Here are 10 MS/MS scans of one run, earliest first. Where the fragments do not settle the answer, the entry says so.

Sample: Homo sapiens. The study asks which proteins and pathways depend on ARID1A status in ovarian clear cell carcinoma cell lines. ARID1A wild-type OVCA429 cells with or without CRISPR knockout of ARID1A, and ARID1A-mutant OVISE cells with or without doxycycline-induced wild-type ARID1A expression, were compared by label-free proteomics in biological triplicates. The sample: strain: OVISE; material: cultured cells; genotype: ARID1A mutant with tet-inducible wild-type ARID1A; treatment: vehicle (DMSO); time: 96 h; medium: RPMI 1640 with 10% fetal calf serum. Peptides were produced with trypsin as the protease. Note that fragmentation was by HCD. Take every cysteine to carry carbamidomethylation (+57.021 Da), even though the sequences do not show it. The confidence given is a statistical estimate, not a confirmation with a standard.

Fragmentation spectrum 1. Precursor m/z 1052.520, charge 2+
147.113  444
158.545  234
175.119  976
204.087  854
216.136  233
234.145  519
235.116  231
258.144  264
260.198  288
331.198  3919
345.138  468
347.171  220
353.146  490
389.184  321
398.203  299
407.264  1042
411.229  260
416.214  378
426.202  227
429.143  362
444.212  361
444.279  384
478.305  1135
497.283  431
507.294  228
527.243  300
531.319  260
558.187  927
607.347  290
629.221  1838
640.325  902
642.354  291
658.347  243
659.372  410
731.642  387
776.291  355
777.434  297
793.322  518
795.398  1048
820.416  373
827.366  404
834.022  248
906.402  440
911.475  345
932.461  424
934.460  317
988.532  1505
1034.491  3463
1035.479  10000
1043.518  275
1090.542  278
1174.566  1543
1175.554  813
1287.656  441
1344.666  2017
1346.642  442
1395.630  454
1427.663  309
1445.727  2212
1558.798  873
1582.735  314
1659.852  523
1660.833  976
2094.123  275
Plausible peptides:
* ATDGVTLTGINQTGDQSLPSK with an M+1 precursor 90%
Backbone bonds with an ion: 15 of 20
Measured neutral mass: 2103.025 Da (M+1 peak)
Peak labels: y1 (147.113), y2 (234.145), y3 (331.198), y4 (444.279), y5 (531.319), y6 (659.372), y9 (932.461), y11 (1174.566), y12 (1287.656), y13 (1344.666), y14 (1445.727), y15 (1558.798), y16 (1659.852), b4 (345.138), b5 (444.212), b7 (658.347), b11 (1043.518), y2-H2O (216.136), y6-NH3 (642.354), b5-H2O (426.202), b6-H2O (527.243), b7-H2O (640.325), b10-H2O (911.475), b15-NH3 (1427.663), a5 (416.214), int(GVT) (258.144)

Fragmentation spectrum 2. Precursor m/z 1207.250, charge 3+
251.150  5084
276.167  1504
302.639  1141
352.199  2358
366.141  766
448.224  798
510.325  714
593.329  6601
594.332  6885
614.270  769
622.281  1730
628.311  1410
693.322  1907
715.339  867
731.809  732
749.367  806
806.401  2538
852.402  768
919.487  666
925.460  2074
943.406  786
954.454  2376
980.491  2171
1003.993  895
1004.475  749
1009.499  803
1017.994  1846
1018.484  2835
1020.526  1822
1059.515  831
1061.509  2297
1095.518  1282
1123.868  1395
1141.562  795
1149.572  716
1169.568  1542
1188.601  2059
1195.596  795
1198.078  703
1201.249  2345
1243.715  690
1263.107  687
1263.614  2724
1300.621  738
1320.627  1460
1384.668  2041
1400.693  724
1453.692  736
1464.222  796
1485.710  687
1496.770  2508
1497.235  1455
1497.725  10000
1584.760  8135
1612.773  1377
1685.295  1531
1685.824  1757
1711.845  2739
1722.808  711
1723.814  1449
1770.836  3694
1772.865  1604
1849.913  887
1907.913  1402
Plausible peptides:
* LHTFESHKDEIFQ(deam)VHWSPHNETILASSGTDR 70%
* LHTFESHKDEIFQVHWSPHNETILASSGTDR with an M+1 precursor 30%
Measured neutral mass: 3618.728 Da
Peak labels (best match): y4 (448.224), y6 (622.281), y7 (693.322), y8 (806.401), y9 (919.487), y10 (1020.526), y11 (1149.572), y12 (1263.614), y13 (1400.693), y14 (1497.725), y14^2 (749.367), y15 (1584.760), y16 (1770.836), y17 (1907.913), y17^2 (954.454), y18^2 (1003.993), y22^2 (1263.107), y23^2 (1320.627), y24^2 (1384.668), y29^2 (1685.295), y29^3 (1123.868), b2 (251.150), b3 (352.199), b5 (628.311), b6 (715.339), b7 (852.402), b8 (980.491), b9 (1095.518), b15 (1849.913), b15^2 (925.460), b16^2 (1018.484), b21^2 (1300.621), b24^2 (1464.222), y6-H2O^2 (302.639), y19-H2O^2 (1059.515), b16-H2O^2 (1009.499), p-H2O^3 (1201.249)

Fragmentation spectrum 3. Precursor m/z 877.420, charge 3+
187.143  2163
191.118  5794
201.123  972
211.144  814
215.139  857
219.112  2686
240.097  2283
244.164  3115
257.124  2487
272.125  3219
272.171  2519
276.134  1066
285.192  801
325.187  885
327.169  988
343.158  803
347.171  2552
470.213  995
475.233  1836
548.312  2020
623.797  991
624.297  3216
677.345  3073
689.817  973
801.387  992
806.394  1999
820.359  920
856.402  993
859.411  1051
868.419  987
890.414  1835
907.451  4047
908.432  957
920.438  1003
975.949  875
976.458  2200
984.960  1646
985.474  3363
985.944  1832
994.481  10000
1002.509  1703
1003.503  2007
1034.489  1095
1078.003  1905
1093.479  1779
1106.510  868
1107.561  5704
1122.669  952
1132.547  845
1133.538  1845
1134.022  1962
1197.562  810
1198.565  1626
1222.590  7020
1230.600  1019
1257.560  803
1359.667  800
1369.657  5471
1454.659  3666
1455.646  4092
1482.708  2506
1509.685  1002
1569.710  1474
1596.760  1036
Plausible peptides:
* AFQQSVEQDNLFDISTEEGSTKR with an M+1 precursor 90%
Backbone bonds with an ion: 16 of 22
Measured neutral mass: 2629.238 Da (M+1 peak)
Peak labels: y5 (548.312), y6 (677.345), y7 (806.394), y8 (907.451), y9 (994.481), y10 (1107.561), y11 (1222.590), y12 (1369.657), y14 (1596.760), y15^2 (856.402), y16^2 (920.438), y17^2 (984.960), y18^2 (1034.489), y19^2 (1078.003), b2 (219.112), b3 (347.171), b4 (475.233), y8-NH3 (890.414), y9-H2O (976.458), y17-H2O^2 (975.949), y20-NH3^2 (1133.538), y21-NH3^2 (1197.562), a2 (191.118), int(IS) (201.123), int(QQ) (257.124), int(FQ) (276.134), int(DNL) (343.158)

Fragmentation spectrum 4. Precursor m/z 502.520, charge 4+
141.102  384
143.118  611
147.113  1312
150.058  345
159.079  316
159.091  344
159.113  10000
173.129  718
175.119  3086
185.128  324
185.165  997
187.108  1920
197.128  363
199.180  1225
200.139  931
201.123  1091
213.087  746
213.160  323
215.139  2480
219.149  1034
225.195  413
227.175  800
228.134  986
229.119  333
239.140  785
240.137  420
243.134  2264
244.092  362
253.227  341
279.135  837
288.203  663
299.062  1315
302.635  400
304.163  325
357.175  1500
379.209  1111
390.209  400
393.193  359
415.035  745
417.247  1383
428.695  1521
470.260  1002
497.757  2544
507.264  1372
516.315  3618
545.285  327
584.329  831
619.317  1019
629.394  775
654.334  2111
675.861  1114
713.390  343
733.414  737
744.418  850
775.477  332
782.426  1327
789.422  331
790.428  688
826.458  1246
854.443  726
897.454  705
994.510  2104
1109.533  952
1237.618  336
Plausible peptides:
* SVLEN(deam)LIKDPDKFQFGR 70%
* SVLENLIKDPDKFQFGR with an M+1 precursor 25%
A deamidated peptide is hard to tell from a heavier isotope of the unmodified one.
Measured neutral mass: 2006.051 Da
Peak labels (best match): y1 (175.119), y3 (379.209), y4 (507.264), y5 (654.334), y6 (782.426), y7 (897.454), y8 (994.510), y8^2 (497.757), y9 (1109.533), y10 (1237.618), y10^2 (619.317), y11^2 (675.861), y14^2 (854.443), b2 (187.108), a2 (159.113), int(VL-CO) (185.165), int(LI-CO) (199.180), int(N(deam)L-CO) (201.123), int(DP) (213.087), int(VL) (213.160), int(LE-CO) (215.139), int(LI) (227.175), int(N(deam)L) (229.119), int(LE) (243.134)

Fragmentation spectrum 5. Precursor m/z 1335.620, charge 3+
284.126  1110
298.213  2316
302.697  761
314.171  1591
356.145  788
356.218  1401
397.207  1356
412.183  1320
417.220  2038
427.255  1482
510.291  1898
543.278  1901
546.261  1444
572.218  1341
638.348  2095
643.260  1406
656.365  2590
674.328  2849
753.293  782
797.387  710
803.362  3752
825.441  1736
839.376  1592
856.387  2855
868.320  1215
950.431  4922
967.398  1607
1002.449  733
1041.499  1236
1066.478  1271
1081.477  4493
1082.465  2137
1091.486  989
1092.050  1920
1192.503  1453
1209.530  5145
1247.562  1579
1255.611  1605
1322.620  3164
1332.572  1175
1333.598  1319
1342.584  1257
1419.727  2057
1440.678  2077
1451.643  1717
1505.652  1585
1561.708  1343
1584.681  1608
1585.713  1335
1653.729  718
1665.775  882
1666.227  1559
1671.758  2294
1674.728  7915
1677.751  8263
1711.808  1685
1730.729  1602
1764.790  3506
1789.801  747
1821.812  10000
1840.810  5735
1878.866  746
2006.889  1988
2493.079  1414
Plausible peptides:
* ILAETQPELGTWGDGKGEDELSPEEIQMFEQENQR with an M+1 precursor 90%
Backbone bonds with an ion: 17 of 34
Measured neutral mass: 4003.838 Da (M+1 peak)
Peak labels: y3 (417.220), y4 (546.261), y5 (674.328), y6 (803.362), y7 (950.431), y8 (1081.477), y9 (1209.530), y10 (1322.620), y11 (1451.643), y13 (1677.751), y13^2 (839.376), y14 (1764.790), y16 (2006.889), y21 (2493.079), y27^2 (1561.708), y29^2 (1674.728), b3 (298.213), b4 (427.255), b6 (656.365), b30^2 (1665.775), y9-NH3 (1192.503), y29-NH3^2 (1666.227), b5-H2O (510.291), b6-H2O (638.348), int(LAE) (314.171), int(PEE) (356.145), int(PELG) (397.207)

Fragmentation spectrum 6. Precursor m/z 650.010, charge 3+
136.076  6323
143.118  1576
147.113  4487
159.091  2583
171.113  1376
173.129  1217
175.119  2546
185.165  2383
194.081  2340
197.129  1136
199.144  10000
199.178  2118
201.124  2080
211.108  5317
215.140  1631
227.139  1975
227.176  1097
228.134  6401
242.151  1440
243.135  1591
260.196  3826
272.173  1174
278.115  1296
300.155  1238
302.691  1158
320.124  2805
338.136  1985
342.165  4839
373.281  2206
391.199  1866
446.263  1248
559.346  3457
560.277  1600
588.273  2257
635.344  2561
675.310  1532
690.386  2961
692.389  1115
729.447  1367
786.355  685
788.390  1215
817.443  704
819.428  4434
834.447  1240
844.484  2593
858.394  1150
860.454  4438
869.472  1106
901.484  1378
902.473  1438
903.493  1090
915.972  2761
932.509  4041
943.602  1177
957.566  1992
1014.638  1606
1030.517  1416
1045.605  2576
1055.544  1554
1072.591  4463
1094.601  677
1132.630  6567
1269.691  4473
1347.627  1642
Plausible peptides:
* VQSSYLHSLLEMGELLK with an M+1 precursor 90%
Backbone bonds with an ion: 11 of 16
Measured neutral mass: 1947.008 Da (M+1 peak)
Peak labels: y1 (147.113), y2 (260.196), y3 (373.281), y5 (559.346), y6 (690.386), y7 (819.428), y8 (932.509), y9 (1045.605), y10 (1132.630), y11 (1269.691), y11^2 (635.344), y15^2 (860.454), b2 (228.134), y16-NH3^2 (915.972), b2-NH3 (211.108), int(SL-CO) (173.129), int(SL) (201.124), int(LE-CO) (215.140), int(LL) (227.176), int(LE) (243.135), int(GEL) (300.155), int(SSY-H2O) (320.124), int(SSY) (338.136), imm. Y (136.076)

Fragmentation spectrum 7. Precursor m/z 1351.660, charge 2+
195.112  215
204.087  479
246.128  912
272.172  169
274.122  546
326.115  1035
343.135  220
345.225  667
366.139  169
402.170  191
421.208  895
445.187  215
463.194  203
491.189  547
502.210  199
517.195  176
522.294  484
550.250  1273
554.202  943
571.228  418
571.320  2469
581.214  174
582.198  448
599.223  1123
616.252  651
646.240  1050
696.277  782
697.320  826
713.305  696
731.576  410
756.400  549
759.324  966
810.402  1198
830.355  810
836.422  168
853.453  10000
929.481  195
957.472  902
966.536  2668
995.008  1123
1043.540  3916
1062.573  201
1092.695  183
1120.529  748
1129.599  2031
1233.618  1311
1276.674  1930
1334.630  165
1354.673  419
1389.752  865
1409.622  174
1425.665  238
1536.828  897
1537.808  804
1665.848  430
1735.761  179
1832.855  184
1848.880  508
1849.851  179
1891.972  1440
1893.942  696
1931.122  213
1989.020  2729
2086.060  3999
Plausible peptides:
* CLGNGNPPPEEFLFYLPGQPEGIR with an M+1 precursor 90%
Backbone bonds with an ion: 16 of 23
Measured neutral mass: 2701.305 Da (M+1 peak)
Peak labels: y3 (345.225), y5 (571.320), y7 (756.400), y8 (853.453), y9 (966.536), y10 (1129.599), y11 (1276.674), y12 (1389.752), y13 (1536.828), y14 (1665.848), y16 (1891.972), y17 (1989.020), y17^2 (995.008), y18 (2086.060), y18^2 (1043.540), b2 (274.122), b4 (445.187), b5 (502.210), b6 (616.252), b7 (713.305), b13 (1425.665), b15 (1735.761), b16 (1848.880), y8-NH3 (836.422), b6-NH3 (599.223), b7-NH3 (696.277), a2 (246.128), int(PP) (195.112), int(GNGN) (343.135), int(PPPE) (421.208), int(PPPEE) (550.250), int(PPPEEF) (697.320)

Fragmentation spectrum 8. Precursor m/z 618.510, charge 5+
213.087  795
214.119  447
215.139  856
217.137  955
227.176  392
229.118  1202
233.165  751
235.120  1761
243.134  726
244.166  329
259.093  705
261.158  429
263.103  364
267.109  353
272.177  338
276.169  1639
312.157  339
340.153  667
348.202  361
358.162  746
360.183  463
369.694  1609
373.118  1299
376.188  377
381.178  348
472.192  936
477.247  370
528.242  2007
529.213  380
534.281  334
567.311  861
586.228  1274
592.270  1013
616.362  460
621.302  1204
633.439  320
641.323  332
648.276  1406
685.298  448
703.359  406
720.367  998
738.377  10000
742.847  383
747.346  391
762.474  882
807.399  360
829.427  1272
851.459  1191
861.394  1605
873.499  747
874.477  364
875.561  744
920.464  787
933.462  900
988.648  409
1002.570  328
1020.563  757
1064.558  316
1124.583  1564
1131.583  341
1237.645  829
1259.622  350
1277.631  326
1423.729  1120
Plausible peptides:
* FKPDCVNVEEVLPHWLSWLPLHEDK with an M+1 precursor 75%
* FKPDCVN(deam)VEEVLPHWLSWLPLHEDK 15%
A deamidated peptide is hard to tell from a heavier isotope of the unmodified one.
Measured neutral mass: 3087.514 Da (M+1 peak)
Peak labels (best match): y4 (528.242), y5 (641.323), y6 (738.377), y6^2 (369.694), y7 (851.459), y9 (1124.583), y10 (1237.645), y11 (1423.729), y13^2 (829.427), y17^2 (1064.558), b2 (276.169), b5 (648.276), b6 (747.346), b7 (861.394), y5-H2O^2 (312.157), y6-H2O (720.367), y11-H2O^2 (703.359), int(PD) (213.087), int(VN) (214.119), int(VE) (229.118), int(PH) (235.120), int(EE) (259.093), int(HE) (267.109), int(LPH) (348.202), int(VEE) (358.162), int(PDC) (373.118), int(PLHE) (477.247), int(LPHW) (534.281), int(PDCVN) (586.228), int(PLHED) (592.270), int(PDCVNV) (685.298)

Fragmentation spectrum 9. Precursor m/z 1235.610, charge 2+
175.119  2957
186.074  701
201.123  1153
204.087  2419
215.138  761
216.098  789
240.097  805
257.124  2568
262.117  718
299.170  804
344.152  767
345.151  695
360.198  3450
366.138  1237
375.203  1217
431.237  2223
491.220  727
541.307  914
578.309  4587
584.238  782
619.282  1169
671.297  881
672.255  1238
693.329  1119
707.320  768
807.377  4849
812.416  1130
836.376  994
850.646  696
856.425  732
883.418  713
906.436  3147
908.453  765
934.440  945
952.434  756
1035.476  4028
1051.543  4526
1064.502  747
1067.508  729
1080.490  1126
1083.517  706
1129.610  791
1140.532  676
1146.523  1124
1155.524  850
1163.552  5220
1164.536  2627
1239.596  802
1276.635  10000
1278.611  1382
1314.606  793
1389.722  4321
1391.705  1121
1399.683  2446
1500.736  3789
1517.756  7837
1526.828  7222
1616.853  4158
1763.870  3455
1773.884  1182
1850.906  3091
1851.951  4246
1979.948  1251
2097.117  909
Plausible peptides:
* FSQQQSFVQILQEVNDFAGQR with an M+1 precursor 90%
Backbone bonds with an ion: 15 of 20
Measured neutral mass: 2469.205 Da (M+1 peak)
Peak labels: y1 (175.119), y3 (360.198), y4 (431.237), y5 (578.309), y6 (693.329), y7 (807.377), y8 (906.436), y9 (1035.476), y10 (1163.552), y11 (1276.635), y12 (1389.722), y13 (1517.756), y14 (1616.853), y16 (1850.906), b4 (491.220), b5 (619.282), b8 (952.434), b9 (1080.490), y10-NH3 (1146.523), y13-NH3 (1500.736), b3-H2O (345.151), b8-H2O (934.440), int(SQ) (216.098), int(QQ) (257.124)
Looks chimeric with: NFLPILFNLYGQPVAAGDTPAPR (2+, m/z 1236.16): b2 (262.117), b3 (375.203), y5 (541.307), y11 (1051.543), y17 (1773.884), y20 (2097.117)

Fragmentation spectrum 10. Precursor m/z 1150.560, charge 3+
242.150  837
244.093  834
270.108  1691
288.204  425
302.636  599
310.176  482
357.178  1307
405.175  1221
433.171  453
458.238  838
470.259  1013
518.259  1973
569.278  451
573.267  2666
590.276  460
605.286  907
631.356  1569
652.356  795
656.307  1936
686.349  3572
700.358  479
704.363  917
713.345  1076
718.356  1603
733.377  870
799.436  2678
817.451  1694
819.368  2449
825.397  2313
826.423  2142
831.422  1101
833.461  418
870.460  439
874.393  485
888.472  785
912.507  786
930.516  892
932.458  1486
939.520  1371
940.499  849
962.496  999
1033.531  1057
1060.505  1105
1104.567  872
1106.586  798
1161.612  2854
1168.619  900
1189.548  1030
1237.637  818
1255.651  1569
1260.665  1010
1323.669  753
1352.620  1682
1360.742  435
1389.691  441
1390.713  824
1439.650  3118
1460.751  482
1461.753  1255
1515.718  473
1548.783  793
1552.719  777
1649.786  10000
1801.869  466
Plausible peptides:
* LDGAIDQLLTQSPGDYIPISYEQIYSCVYK 99%
Backbone bonds with an ion: 18 of 29
Measured neutral mass: 3448.658 Da
Peak labels: y2 (310.176), y4 (569.278), y5 (656.307), y6 (819.368), y7 (932.458), y8 (1060.505), y9 (1189.548), y10 (1352.620), y11 (1439.650), y12 (1552.719), y13 (1649.786), y13^2 (825.397), b4 (357.178), b5 (470.259), b7 (713.345), b8 (826.423), b9 (939.520), b11 (1168.619), b12 (1255.651), b12-H2O (1237.637), int(QL) (242.150), int(DQ) (244.093), int(PGD) (270.108), int(PGDY) (433.171)